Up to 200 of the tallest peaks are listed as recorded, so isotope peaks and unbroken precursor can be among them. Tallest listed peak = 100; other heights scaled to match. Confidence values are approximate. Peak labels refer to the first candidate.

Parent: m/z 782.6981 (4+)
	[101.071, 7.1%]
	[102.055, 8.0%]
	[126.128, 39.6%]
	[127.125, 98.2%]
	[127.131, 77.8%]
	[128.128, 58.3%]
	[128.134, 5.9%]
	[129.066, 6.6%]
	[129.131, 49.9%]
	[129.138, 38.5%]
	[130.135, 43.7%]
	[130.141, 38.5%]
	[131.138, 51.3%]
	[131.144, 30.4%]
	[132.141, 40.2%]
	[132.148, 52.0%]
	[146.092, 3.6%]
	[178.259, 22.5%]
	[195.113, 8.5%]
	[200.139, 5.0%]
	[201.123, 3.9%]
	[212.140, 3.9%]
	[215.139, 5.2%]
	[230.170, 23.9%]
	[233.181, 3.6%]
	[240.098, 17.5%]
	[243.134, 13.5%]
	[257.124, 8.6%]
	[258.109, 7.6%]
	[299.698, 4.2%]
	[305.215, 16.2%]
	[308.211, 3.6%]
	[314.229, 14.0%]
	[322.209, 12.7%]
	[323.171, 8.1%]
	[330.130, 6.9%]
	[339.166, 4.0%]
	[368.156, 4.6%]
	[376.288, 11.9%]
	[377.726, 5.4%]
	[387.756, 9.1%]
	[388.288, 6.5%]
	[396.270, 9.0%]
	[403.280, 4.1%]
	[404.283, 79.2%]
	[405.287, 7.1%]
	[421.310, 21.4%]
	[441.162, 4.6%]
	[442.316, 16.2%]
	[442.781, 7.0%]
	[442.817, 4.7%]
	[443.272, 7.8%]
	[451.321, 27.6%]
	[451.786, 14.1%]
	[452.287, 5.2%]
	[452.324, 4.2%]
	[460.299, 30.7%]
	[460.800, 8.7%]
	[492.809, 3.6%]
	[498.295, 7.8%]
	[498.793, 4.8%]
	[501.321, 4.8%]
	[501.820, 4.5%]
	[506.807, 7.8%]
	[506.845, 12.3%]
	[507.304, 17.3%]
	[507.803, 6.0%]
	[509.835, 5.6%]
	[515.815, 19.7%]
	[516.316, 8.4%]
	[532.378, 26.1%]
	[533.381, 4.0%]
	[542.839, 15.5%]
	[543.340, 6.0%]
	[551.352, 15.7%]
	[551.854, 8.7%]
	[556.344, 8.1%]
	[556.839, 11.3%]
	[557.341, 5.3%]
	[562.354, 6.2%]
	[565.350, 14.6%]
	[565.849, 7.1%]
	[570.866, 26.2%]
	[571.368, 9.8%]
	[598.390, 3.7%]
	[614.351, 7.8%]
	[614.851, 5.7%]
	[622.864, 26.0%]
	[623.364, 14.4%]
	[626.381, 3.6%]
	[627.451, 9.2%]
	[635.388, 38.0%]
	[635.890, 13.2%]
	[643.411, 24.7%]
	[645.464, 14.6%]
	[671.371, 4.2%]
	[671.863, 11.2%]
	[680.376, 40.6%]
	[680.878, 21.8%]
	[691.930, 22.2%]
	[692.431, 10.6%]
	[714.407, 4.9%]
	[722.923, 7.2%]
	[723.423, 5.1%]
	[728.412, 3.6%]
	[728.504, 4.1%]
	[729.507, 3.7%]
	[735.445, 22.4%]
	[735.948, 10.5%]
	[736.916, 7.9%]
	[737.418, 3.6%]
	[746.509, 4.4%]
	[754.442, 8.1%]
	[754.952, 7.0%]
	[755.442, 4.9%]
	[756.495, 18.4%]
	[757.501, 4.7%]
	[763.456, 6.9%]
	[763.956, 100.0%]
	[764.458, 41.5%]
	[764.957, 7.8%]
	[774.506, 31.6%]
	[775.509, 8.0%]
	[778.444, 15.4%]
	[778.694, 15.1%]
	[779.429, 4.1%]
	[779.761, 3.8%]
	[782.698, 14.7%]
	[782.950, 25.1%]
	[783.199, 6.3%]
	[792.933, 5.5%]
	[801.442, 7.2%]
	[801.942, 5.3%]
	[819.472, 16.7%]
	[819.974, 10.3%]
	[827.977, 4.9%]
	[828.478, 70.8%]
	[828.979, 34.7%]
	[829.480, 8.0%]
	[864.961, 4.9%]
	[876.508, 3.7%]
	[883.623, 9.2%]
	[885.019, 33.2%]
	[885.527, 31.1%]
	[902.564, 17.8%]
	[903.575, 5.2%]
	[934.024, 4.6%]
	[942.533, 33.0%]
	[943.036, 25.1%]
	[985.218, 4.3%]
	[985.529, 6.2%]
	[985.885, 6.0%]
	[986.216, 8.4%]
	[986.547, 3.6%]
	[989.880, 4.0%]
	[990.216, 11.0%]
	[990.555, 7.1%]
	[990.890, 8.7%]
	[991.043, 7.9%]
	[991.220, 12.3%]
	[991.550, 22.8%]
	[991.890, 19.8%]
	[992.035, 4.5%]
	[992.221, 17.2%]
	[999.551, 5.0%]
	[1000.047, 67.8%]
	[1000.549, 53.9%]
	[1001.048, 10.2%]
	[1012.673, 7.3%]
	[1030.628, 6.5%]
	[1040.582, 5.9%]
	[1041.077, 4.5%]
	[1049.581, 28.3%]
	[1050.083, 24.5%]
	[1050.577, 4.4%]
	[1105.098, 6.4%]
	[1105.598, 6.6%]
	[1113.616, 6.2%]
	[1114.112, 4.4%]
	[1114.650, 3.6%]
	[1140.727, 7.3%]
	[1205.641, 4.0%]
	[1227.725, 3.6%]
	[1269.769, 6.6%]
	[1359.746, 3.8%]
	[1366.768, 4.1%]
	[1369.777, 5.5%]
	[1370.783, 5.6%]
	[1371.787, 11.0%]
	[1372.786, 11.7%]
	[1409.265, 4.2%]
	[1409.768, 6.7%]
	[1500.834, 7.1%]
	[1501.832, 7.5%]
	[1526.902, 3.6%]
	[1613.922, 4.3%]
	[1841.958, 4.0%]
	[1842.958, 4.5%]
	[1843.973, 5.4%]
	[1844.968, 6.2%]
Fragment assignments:
y1 +K(tmtpro): 451.321
y2 +K(tmtpro): 883.623
y2(2+): 442.316
y3 +E: 1012.673
y4 +Q: 1140.727
y4(2+): 570.866
y5 +E: 1269.769
y5(2+): 635.388
y6(2+) +L: 691.930
y7(2+) +S: 735.445
y8 +G: 1526.902
y8(2+): 763.956
y9(2+) +E: 828.478
y10(2+) +L: 885.019
y11(2+) +D: 942.533
y12(2+) +D: 1000.047
y13(2+) +V: 1049.581
y14(2+) +Q: 1113.616
b2 +VK(tmtpro): 532.378
b3 +L: 645.464
b4 +E: 774.506
b4(2+): 387.756
b5 +Q: 902.564
b5(2+): 451.786
b6 +Q: 1030.628
b6(2+): 515.815
b7(2+) +V: 565.350
b8(2+) +D: 622.864
b9 +D: 1359.746
b9(2+): 680.376
b10(2+) +L: 736.916
b11(2+) +E: 801.442
y4-NH3(2+): 562.354
y5-H2O(2+): 626.381
y9-H2O(2+): 819.472
y10-NH3(2+): 876.508
y11-NH3(2+): 934.024
y12-H2O(2+): 991.043
y13-H2O(2+): 1040.582
y14-NH3(2+): 1105.098
b3-H2O: 627.451
b3-H2O(2+): 314.229
b4-H2O: 756.495
b5-H2O(2+): 442.781
b5-NH3(2+): 443.272
b6-H2O(2+): 506.807
b6-NH3(2+): 507.304
b7-H2O(2+): 556.344
b7-NH3(2+): 556.839
b8-NH3(2+): 614.351
b9-H2O(2+): 671.371
b9-NH3(2+): 671.863
b10-NH3(2+): 728.412
b11-NH3(2+): 792.933
b13-NH3(2+): 864.961
b15-H2O(2+): 985.529
a4: 746.509
p-NH3(4+): 778.444
p(4+): 782.698
int SL: 201.123
int LE-CO: 215.139
int EQ-H2O: 240.098
int LE: 243.134
int QQ: 257.124
int EQ: 258.109
int VDD: 330.130
Imm-Q: 101.071
Imm-E: 102.055
whole tag: 305.215
reporter ion: 126.128
reporter ion: 127.125
reporter ion: 127.131
reporter ion: 128.128
reporter ion: 128.134
reporter ion: 129.131
reporter ion: 129.138
reporter ion: 130.135
reporter ion: 130.141
reporter ion: 131.138
reporter ion: 131.144
reporter ion: 132.141
reporter ion: 132.148
y2(2+) 13C: 442.817
b5(2+) 13C: 452.287
y1 13C: 452.324
b6-NH3(2+) 13C: 507.803
b6(2+) 13C: 516.316
b2 13C: 533.381
b7-NH3(2+) 13C: 557.341
b7(2+) 13C: 565.849
y4(2+) 13C: 571.368
b8-NH3(2+) 13C: 614.851
b8(2+) 13C: 623.364
y5(2+) 13C: 635.890
b9(2+) 13C: 680.878
y6(2+) 13C: 692.431
y7(2+) 13C: 735.948
b10(2+) 13C: 737.418
b4-H2O 13C: 757.501
y8(2+) 13C: 764.458
y8(2+) 13C2: 764.957
b4 13C: 775.509
p-NH3(4+) 13C: 778.694
p(4+) 13C: 782.950
p(4+) 13C2: 783.199
b11(2+) 13C: 801.942
y9-H2O(2+) 13C: 819.974
y9(2+) 13C: 828.979
y9(2+) 13C2: 829.480
y10(2+) 13C: 885.527
b5 13C: 903.575
y11(2+) 13C: 943.036
y12(2+) 13C: 1000.549
y12(2+) 13C2: 1001.048
y13-H2O(2+) 13C: 1041.077
y13(2+) 13C: 1050.083
y13(2+) 13C2: 1050.577
y14-NH3(2+) 13C: 1105.598
y14(2+) 13C: 1114.112
Possible peptides:
- VK(tmtpro)LEQQVDDLEGSLEQEK(tmtpro)K(tmtpro) | confident
Share of listed intensity explained: 75%
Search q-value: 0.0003
Stretches of unproven order: V1-K2

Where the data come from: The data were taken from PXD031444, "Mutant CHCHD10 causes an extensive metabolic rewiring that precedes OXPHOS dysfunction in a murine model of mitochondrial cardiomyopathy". The sample was obtained from Mus musculus. The study asks how mutant CHCHD10 drives metabolic rewiring and the mitochondrial integrated stress response in the heart before bioenergetic failure. Heart tissue from CHCHD10 knock-in mutant mice and wild-type controls was profiled by proteomics. Experimental condition: material: heart. enzyme=trypsin. How were the spectra acquired? On Orbitrap Fusion Lumos, using HCD.